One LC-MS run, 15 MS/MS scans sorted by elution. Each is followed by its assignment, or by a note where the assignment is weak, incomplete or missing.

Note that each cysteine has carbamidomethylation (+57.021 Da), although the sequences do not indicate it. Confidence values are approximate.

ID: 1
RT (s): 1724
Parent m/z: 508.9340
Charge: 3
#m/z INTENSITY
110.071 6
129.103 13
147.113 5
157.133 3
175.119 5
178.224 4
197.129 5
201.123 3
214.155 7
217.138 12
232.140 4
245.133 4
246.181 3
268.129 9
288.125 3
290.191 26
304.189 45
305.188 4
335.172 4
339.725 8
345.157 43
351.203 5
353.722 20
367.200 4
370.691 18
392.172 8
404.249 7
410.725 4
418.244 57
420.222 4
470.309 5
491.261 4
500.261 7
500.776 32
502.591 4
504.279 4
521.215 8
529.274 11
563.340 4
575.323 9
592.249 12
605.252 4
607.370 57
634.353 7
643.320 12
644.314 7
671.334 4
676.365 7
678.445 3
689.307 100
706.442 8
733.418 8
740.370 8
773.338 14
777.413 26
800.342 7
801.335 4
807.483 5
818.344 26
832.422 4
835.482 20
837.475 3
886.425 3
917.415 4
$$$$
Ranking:
  LRVTHVEPAECGR selected as M+1 (0.99)
Molecular formula: C63H106N22O20S; Monoisotopic mass: 1522.7674 Da
Identified fragments: H immonium = 110.07, y1 = 175.12, int. VT = 201.12, y2 = 232.14, b5^2 = 304.19, y6^2 = 345.16, b6^2 = 353.72, y3 = 392.17, b7^2 = 418.24, b4 = 470.31, prec-H2O^3 = 502.59, y4 = 521.22, y5 = 592.25, b5 = 607.37, a6 = 678.45, y6 = 689.31, b6 = 706.44, y7-H2O = 800.34, a7 = 807.48, y7 = 818.34, b7 = 835.48, y8 = 917.42

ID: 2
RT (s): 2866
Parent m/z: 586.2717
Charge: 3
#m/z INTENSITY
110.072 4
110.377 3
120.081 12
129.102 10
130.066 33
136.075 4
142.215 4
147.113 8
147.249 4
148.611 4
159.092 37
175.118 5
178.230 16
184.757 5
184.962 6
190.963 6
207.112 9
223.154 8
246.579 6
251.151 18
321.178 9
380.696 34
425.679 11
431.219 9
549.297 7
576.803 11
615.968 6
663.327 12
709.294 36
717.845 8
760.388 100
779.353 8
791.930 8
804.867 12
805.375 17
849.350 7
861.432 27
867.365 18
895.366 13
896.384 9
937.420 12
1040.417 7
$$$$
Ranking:
  LHGDDNGWTPNLDSSK selected as M+1 (0.99)
Molecular formula: C74H110N22O28; Monoisotopic mass: 1754.7860 Da
Identified fragments: H immonium = 110.07, y1-H2O = 129.10, y1 = 147.11, W immonium = 159.09, a2 = 223.15, b2 = 251.15, y3 = 321.18, y7^2 = 380.70, y8^2 = 431.22, y5 = 549.30, y6 = 663.33, b7 = 709.29, y7 = 760.39, y8 = 861.43, b8 = 895.37

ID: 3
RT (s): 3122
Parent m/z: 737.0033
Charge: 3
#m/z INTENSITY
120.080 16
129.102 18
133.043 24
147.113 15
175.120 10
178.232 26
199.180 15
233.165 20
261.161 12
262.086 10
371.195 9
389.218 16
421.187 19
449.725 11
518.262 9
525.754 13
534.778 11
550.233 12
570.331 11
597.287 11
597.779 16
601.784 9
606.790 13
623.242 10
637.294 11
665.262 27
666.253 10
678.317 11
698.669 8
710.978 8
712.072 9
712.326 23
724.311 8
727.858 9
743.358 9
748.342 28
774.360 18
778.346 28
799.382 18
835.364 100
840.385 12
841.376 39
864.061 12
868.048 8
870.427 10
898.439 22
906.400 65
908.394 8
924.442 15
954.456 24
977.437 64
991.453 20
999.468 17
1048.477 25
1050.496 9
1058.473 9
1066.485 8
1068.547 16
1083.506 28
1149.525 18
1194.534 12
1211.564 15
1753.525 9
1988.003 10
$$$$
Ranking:
  GPHTYSVGVCTAAAGLDEGGCK selected as M+2 (0.99)
Molecular formula: C91H143N27O33S2; Monoisotopic mass: 2205.9783 Da
Identified fragments: y1-H2O = 129.10, C(cam) immonium = 133.04, y1 = 147.11, int. CT = 262.09, y4 = 421.19, b9^2 = 449.73, y5 = 550.23, y6 = 665.26, y7 = 778.35, b8 = 799.38, y8 = 835.36, b9 = 898.44, y9 = 906.40, y10 = 977.44, y11 = 1048.48, b10 = 1058.47, y21-H2O^2 = 1066.49, y12 = 1149.53

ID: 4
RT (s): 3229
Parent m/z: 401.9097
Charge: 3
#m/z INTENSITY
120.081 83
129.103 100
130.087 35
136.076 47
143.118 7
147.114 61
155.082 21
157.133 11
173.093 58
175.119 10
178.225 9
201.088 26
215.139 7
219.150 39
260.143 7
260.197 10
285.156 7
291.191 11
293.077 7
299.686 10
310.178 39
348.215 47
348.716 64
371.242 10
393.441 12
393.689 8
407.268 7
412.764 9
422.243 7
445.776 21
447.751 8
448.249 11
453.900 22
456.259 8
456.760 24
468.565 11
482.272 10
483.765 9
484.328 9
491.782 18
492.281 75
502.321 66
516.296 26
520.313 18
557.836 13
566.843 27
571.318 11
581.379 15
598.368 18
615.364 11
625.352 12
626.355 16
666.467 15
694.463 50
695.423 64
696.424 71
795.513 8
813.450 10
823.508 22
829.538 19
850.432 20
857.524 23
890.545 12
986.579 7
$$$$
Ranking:
  AEITRIPLYK (0.99)
Molecular formula: C56H94N14O15; Monoisotopic mass: 1202.7023 Da; Precursor mass error: +4.1 ppm
Identified fragments: y1-H2O = 129.10, y1-NH3 = 130.09, Y immonium = 136.08, y1 = 147.11, a2 = 173.09, b2 = 201.09, y2 = 310.18, int. ITR = 371.24, y7^2 = 445.78, int. ITRI = 484.33, y8^2 = 502.32, y4 = 520.31, y9-H2O^2 = 557.84, y9^2 = 566.84, b5 = 571.32, y7 = 890.55

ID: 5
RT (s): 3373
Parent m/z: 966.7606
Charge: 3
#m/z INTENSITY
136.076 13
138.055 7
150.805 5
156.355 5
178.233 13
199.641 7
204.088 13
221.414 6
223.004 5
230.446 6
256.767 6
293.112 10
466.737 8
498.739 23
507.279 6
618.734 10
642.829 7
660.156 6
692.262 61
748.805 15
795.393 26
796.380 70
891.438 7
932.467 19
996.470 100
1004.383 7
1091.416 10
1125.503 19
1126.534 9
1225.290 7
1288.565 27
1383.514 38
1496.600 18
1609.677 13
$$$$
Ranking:
  CIRNDDDDSYEIIYEPSGSTAM[+15.9949]TTK selected as M+1 (0.90)
Molecular formula: C119H185N31O49S2; Monoisotopic mass: 2896.2379 Da
Identified fragments: Y immonium = 136.08, int. YE = 293.11, y10-CH4SO^2 = 466.74, y10^2 = 498.74, b10-H2O^2 = 618.73, b11^2 = 692.26, b12^2 = 748.81, y10-CH4SO = 932.47, y10 = 996.47, b8 = 1004.38, b9 = 1091.42, y11 = 1125.50, y12 = 1288.57, b11 = 1383.51, b12 = 1496.60, b13 = 1609.68

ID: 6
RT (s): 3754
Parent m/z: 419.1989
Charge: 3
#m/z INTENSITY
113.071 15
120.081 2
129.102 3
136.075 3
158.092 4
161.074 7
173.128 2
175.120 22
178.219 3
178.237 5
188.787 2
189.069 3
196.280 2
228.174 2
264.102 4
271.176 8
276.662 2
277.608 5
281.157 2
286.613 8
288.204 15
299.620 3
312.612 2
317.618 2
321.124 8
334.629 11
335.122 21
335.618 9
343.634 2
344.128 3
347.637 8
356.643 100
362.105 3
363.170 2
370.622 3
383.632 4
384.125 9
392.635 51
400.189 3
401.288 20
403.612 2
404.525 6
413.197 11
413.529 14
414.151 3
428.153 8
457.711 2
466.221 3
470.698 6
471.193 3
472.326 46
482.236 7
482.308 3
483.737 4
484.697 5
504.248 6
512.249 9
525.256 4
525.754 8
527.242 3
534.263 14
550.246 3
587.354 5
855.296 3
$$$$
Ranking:
  GMTNINDALLR plus a calcium ion in place of two protons (+37.947 Da), site not determined (0.90)
Identified fragments: y1-NH3 = 158.09, a2 = 161.07, y1 = 175.12, b2 = 189.07, y2-NH3 = 271.18, y2 = 288.20, y10^3 = 400.19, y3 = 401.29, prec-H2O^3 = 413.20, prec-H2O^3 iso1 = 413.53, y4 = 472.33, y8^2 = 483.74, y9-H2O^2 = 525.26, y9-NH3^2 = 525.75, y9^2 = 534.26, b8 = 855.30

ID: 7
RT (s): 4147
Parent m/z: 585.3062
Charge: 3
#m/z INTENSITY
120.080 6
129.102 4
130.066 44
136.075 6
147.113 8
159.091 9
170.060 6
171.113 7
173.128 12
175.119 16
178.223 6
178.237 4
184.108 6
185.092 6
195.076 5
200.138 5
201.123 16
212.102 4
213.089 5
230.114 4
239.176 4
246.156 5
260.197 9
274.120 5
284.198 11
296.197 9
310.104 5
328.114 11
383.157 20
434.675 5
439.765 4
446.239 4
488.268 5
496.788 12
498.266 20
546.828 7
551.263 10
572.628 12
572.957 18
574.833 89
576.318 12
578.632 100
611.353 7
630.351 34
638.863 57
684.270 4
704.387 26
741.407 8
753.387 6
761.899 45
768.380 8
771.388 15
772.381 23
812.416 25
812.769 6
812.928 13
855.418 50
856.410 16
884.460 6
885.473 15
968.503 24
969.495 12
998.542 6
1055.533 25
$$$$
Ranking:
  QTDMQGVNLLFSSRR selected as M+2 (0.99)
Molecular formula: C73H122N24O24S; Monoisotopic mass: 1750.8785 Da
Identified fragments: F immonium = 120.08, y1 = 175.12, b2-H2O = 212.10, b2-NH3 = 213.09, b2 = 230.11, b3-NH3 = 328.11, y7^2 = 439.77, y8^2 = 496.79, y10^2 = 574.83, prec-H2O^3 = 578.63, y11-NH3^2 = 630.35, y11^2 = 638.86, y12^2 = 704.39, y13-NH3^2 = 753.39, y13^2 = 761.90, y14^2 = 812.42

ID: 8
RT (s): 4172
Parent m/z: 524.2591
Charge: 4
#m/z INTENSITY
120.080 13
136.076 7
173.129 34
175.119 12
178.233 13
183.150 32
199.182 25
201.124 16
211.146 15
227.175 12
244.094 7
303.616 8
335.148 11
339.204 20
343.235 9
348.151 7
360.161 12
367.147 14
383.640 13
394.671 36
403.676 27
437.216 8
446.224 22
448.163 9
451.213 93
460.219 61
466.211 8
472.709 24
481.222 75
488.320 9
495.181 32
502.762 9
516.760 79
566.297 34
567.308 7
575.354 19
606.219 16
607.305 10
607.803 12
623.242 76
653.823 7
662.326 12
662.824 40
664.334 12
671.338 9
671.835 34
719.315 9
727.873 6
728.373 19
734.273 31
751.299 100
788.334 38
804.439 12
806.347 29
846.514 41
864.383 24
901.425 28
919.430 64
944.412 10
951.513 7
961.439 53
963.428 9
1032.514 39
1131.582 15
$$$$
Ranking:
  HSHDELSILVPLQQCCR selected as M+2 (0.99)
Molecular formula: C87H142N28O28S2; Monoisotopic mass: 2090.9990 Da
Identified fragments: int. LS-CO = 173.13, y1 = 175.12, int. PL-CO = 183.15, int. IL-CO = 199.18, int. LS = 201.12, int. PL = 211.15, int. IL = 227.18, b5^2 = 303.62, y2 = 335.15, int. PLQ = 339.20, b6^2 = 360.16, b7-H2O^2 = 394.67, b7^2 = 403.68, b8-H2O^2 = 451.21, b8^2 = 460.22, y7-NH3^2 = 472.71, y7^2 = 481.22, y3 = 495.18, b9^2 = 516.76, b10^2 = 566.30, y4 = 623.24, b6 = 719.32, y5-NH3 = 734.27, y5 = 751.30, b7-H2O = 788.33, b7 = 806.35, y6 = 864.38, b8-H2O = 901.43, b8 = 919.43, y7-NH3 = 944.41, y7 = 961.44, b9 = 1032.51, b10 = 1131.58

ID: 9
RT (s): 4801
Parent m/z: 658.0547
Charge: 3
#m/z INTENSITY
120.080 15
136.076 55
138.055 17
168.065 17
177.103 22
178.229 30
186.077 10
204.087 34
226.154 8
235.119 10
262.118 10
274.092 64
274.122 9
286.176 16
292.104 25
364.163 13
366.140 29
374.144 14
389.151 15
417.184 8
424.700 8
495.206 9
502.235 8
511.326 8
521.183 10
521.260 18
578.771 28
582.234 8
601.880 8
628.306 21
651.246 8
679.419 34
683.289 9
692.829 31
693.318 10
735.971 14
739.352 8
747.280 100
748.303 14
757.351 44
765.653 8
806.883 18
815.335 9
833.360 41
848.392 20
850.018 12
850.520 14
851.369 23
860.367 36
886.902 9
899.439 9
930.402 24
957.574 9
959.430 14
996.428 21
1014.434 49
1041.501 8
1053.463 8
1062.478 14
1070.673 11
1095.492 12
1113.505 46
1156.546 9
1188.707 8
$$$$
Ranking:
  LCDLLGVPRPQLVPKPAV (0.80)
Identified fragments: b2 = 274.12, y3 = 286.18, b3 = 389.15, b4 = 502.24, y5 = 511.33, y13^2 = 679.42, y14^2 = 735.97, y16^2 = 850.02, y16^2 iso1 = 850.52

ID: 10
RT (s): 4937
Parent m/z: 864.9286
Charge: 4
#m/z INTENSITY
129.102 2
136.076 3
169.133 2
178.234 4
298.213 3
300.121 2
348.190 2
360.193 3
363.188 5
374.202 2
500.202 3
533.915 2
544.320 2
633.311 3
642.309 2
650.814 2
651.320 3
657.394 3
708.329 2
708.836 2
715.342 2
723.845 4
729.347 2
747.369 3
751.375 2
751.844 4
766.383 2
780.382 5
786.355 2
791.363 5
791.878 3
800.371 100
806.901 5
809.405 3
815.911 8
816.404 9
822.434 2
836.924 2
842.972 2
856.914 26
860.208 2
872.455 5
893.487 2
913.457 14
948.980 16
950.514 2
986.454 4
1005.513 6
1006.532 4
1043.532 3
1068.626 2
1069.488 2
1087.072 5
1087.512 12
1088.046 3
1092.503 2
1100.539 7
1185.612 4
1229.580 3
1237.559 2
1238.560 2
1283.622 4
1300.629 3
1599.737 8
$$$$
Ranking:
  ASKSPEEGAETPVYLALLPSDAEGPHGEFISEK selected as M+1 (0.99)
Molecular formula: C153H235N37O54; Monoisotopic mass: 3454.6780 Da
Identified fragments: y1-H2O = 129.10, Y immonium = 136.08, int. LAL = 298.21, int. PSD = 300.12, int. PVY = 360.19, y3 = 363.19, b4 = 374.20, int. PSDAE = 500.20, y15^3 = 533.92, b13-H2O^2 = 633.31, b13^2 = 642.31, y12^2 = 650.81, y12^2 iso1 = 651.32, y13^2 = 708.33, y13^2 iso1 = 708.84, b14^2 = 723.85, b7 = 729.35, y14^2 = 751.84, b15^2 = 780.38, b8 = 786.36, y15-H2O^2 = 791.36, y15^2 = 800.37, b16-H2O^2 = 806.90, y7 = 809.41, b16^2 = 815.91, y16^2 = 856.91, b17^2 = 872.46, y17^2 = 913.46, y18^2 = 948.98, b10 = 986.45, y19^2 = 1005.51, y9 = 1043.53, b11-H2O = 1069.49, y10 = 1100.54, y11 = 1229.58, b13 = 1283.62, y12 = 1300.63, y15 = 1599.74

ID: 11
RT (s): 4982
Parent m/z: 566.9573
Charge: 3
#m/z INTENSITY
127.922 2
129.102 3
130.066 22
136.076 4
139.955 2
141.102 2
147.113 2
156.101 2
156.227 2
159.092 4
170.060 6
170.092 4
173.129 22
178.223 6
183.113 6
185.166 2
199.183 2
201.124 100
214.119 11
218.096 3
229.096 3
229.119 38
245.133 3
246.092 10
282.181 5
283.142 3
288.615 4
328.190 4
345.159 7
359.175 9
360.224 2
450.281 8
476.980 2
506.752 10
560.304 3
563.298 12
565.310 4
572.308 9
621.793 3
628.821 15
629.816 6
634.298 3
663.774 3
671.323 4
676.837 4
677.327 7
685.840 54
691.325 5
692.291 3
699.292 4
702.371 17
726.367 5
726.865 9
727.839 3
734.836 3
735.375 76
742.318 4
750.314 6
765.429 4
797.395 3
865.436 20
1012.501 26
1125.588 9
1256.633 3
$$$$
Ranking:
  DLVNMLFYHDRFK selected as M+1 (0.99)
Molecular formula: C79H116N20O20S; Monoisotopic mass: 1696.8395 Da
Identified fragments: y1-H2O = 129.10, Y immonium = 136.08, y1 = 147.11, a2 = 201.12, int. VN = 214.12, int. NM-CO = 218.10, b2 = 229.12, int. ML = 245.13, int. NM = 246.09, b3 = 328.19, int. VNM = 345.16, int. NML = 359.18, y3 = 450.28, y7^2 = 506.75, y8^2 = 563.30, y4 = 565.31, y9^2 = 628.82, y10-H2O^2 = 676.84, y10-NH3^2 = 677.33, y10^2 = 685.84, y5 = 702.37, y11-H2O^2 = 726.37, y11-NH3^2 = 726.87, y11^2 = 735.38, y6 = 865.44, y7 = 1012.50, y8 = 1125.59, y9 = 1256.63

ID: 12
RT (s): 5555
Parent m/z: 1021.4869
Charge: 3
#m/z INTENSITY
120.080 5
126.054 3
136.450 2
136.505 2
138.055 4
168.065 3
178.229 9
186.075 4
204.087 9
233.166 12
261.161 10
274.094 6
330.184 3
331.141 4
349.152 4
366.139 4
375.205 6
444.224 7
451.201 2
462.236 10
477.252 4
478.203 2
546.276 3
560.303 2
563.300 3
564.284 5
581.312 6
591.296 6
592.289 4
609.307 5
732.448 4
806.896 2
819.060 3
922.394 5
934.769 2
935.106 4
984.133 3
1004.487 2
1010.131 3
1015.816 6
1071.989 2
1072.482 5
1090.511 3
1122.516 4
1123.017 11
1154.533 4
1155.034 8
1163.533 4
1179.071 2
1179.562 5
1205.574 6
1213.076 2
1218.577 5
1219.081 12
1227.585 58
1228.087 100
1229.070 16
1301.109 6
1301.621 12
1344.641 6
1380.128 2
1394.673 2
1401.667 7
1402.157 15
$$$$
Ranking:
  LFNSFPITVTVPQEVSSPNFMENVAEK plus a calcium ion in place of two protons (+37.947 Da), site not determined (0.40)
Identified fragments: F immonium = 120.08, a2 = 233.17, b2 = 261.16, int. FNS-H2O = 331.14, int. FNS = 349.15, b3 = 375.21, b4-H2O = 444.22, b4 = 462.24, y5 = 560.30, a5 = 581.31, b5-H2O = 591.30, b5 = 609.31, y16^2 = 922.39, y25^3 = 934.77, y25^3 iso1 = 935.11, prec-NH3^3 = 1015.82, y19^2 = 1071.99, y19^2 iso1 = 1072.48, y20^2 = 1122.52, y20^2 iso1 = 1123.02, y21^2 = 1179.07, y22-H2O^2 = 1218.58, y22-NH3^2 = 1219.08, y22^2 = 1227.59, y22^2 iso1 = 1228.09, y23^2 = 1301.11, y23^2 iso1 = 1301.62, y24^2 = 1344.64, y25^2 = 1401.67, y25^2 iso1 = 1402.16

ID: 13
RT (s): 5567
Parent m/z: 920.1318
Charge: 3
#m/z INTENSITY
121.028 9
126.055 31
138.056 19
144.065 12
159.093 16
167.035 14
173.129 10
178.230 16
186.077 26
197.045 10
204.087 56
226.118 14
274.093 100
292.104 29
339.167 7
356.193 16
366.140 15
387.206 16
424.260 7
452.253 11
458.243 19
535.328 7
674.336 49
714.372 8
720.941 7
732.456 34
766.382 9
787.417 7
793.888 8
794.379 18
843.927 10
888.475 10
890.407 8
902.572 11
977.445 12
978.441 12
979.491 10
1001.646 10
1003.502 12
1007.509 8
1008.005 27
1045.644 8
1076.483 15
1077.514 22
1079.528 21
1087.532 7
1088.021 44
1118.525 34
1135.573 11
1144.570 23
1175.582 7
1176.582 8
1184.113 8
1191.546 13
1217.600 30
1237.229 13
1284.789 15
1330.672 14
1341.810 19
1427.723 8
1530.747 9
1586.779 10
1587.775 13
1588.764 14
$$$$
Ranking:
  SIWAFGPDATGPNILVDDTLPSEVDK selected as M+1 (0.90)
Molecular formula: C124H189N29O42; Monoisotopic mass: 2756.3545 Da
Identified fragments: W immonium = 159.09, a2 = 173.13, b3 = 387.21, b4 = 458.24, y6 = 674.34, y7 = 787.42, y8 = 888.48, y9 = 1003.50, y10 = 1118.53, y11 = 1217.60, y12 = 1330.67, b14 = 1427.72

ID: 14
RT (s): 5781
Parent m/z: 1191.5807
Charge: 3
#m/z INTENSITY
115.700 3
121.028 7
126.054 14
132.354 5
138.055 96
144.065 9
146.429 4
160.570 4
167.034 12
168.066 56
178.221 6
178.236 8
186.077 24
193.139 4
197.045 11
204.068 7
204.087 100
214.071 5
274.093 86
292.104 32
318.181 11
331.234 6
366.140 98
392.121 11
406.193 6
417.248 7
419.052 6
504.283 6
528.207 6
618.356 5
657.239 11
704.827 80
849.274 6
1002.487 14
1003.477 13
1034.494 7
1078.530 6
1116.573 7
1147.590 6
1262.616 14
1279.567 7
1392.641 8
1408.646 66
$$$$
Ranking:
  GFIVFNNDDWALSATLQTGLPPGTYCDVISGDK selected as M+1 (0.60)
Identified fragments: b3 = 318.18, y4 = 406.19, b4 = 417.25, y6 = 618.36, y13^2 = 704.83, y19-H2O^2 = 1002.49, b11 = 1279.57, b12 = 1392.64, y13 = 1408.65

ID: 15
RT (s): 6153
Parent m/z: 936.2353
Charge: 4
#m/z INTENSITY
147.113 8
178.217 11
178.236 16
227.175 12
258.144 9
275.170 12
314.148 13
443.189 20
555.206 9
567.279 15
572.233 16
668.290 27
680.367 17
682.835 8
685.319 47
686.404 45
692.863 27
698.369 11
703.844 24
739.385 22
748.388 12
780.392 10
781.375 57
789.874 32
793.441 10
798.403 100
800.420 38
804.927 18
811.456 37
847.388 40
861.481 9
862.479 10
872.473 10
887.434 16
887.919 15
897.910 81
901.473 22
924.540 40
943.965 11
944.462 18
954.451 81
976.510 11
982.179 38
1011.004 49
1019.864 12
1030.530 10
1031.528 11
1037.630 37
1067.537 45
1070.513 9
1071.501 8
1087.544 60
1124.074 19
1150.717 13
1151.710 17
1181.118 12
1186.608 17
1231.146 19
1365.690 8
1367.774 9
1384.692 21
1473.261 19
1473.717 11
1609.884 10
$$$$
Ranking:
  ANQEELLPEGSITLIILLTDGDPTVGETNPSNIQK, carrying a sodium ion in place of a proton (+21.982 Da) at an undetermined site (0.90)
Identified fragments: y1 = 147.11, int. LL = 227.18, y2-NH3 = 258.14, y2 = 275.17, b3 = 314.15, b4 = 443.19, b5-NH3 = 555.21, b5 = 572.23, b6-NH3 = 668.29, b6 = 685.32, y13^2 = 692.86, b7-H2O = 780.39, b7-NH3 = 781.38, y15^2 = 789.87, b7 = 798.40, y7 = 800.42, y16^2 = 847.39, y17^2 = 897.91, y8 = 901.47, y18^2 = 954.45, y19^2 = 1011.00, y9 = 1030.53, y9 iso1 = 1031.53, y20^2 = 1067.54, y10-NH3 = 1070.51, y10 = 1087.54, y21^2 = 1124.07, y11 = 1186.61, y23^2 = 1231.15, y13 = 1384.69

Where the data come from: Digested with trypsin. The fragmentation method was HCD, and the measurements were made on Orbitrap Fusion Lumos.